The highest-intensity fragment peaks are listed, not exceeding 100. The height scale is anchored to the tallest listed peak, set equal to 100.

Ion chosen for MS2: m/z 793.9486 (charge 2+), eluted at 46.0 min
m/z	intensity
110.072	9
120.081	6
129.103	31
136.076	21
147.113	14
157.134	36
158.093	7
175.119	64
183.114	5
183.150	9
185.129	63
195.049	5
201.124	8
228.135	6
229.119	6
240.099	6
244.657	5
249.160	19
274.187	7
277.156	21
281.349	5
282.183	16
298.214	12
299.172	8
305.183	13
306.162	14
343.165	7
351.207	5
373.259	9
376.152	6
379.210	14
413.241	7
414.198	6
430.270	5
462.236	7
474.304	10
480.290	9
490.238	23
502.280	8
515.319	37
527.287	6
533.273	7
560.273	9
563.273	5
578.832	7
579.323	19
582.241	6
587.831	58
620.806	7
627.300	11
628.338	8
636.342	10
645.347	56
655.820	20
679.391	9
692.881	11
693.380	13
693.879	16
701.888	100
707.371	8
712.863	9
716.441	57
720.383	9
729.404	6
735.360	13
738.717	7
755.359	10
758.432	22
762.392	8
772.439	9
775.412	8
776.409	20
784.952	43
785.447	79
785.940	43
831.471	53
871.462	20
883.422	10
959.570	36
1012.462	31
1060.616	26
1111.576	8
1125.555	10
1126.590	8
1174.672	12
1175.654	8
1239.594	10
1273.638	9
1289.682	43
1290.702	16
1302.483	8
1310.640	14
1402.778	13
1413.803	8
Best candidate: ALLDNTKDKNTVVR (0.99)
Calculated monoisotopic mass: 1585.8788 Da; Explained intensity: 58%; Bond coverage: 12 of 13; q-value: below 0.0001; Measured neutral mass: 1585.883 Da; Order not fixed by the main ion series: K9-N10
Ion assignments: 175.119: y1; 274.187: y2; 373.259: y3; 474.304: y4; 716.441: y6; 831.471: y7; 959.570: y8; 480.290: y8^2; 1060.616: y9; 1174.672: y10; 587.831: y10^2; 1289.682: y11; 645.347: y11^2; 1402.778: y12; 701.888: y12^2; 758.432: y13^2; 185.129: b2; 298.214: b3; 413.241: b4; 527.287: b5; 628.338: b6; 871.462: b8; 158.093: y1-NH3; 578.832: y10-H2O^2; 579.323: y10-NH3^2; 636.342: y11-H2O^2; 692.881: y12-H2O^2; 693.380: y12-NH3^2; 157.134: a2; 784.952: p-H2O^2; 785.447: p-NH3^2; 183.114: int TV-H2O; 201.124: int TV; 229.119: int LD; 343.165: int LDN; 693.879: y12-NH3^2 M+1

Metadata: Species listed for the study: Homo sapiens and Mus musculus. Protease for the digest: trypsin. MS used: Q Exactive.